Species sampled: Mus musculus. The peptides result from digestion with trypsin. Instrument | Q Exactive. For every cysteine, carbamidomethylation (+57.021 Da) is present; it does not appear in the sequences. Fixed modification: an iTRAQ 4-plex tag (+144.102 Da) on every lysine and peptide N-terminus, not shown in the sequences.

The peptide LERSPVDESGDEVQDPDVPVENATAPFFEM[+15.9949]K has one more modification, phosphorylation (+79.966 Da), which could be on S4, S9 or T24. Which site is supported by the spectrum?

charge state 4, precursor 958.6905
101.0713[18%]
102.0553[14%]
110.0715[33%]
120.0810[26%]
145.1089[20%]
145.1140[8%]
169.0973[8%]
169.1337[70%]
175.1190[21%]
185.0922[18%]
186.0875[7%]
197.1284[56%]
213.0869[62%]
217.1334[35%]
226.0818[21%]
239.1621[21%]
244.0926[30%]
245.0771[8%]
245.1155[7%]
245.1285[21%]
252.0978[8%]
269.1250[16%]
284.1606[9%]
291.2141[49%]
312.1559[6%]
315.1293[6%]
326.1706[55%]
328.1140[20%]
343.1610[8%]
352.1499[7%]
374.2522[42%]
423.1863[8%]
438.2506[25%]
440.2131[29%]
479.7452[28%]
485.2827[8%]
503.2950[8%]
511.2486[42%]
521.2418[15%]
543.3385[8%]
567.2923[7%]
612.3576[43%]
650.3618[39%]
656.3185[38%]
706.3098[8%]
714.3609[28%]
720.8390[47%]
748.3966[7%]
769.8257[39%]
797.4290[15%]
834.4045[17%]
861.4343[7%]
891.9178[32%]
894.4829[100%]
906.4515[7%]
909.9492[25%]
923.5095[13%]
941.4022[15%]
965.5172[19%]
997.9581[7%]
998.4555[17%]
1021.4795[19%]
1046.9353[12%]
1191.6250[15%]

The site turns out to be S4: LERS[+79.9663]PVDESGDEVQDPDVPVENATAPFFEM[+15.9949]K. The modification must be on S4, not on S9, to fit b7++ at 511.2486, b6 at 906.4515 and b7 at 1021.4795. S4 fits b7++ at 511.2486, b12++ at 769.8257 and b7 at 1021.4795; the alternative, T24, fails to.

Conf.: 99%
Fragment assignments: y1 (291.2141), y2 (438.2506), y3 (567.2923), y4 (714.3609), y5 (861.4343), y6++ (479.7452), b3 (543.3385), b6 (906.4515), b7 (1021.4795), b7++ (511.2486), b12++ (769.8257), b17++ (1046.9353), y2-CH4SO (374.2522), y3-CH4SO (503.2950), y4-CH4SO (650.3618), y5-CH4SO (797.4290), y6-CH4SO (894.4829), y7-CH4SO (965.5172), b4-H3PO4 (612.3576), b7-H3PO4 (923.5095), b11-H3PO4++ (656.3185), b12-H3PO4++ (720.8390), b14-H3PO4++ (834.4045), b15-H3PO4++ (891.9178), b17-H3PO4++ (997.9581), int PVD (312.1559), int ENA (315.1293), int PVE (326.1706), int DPD (328.1140), int VQD (343.1610), int VQDP (440.2131), int PFFE (521.2418), immonium Q (101.0713), immonium E (102.0553), immonium F (120.0810), intact tag (145.1089)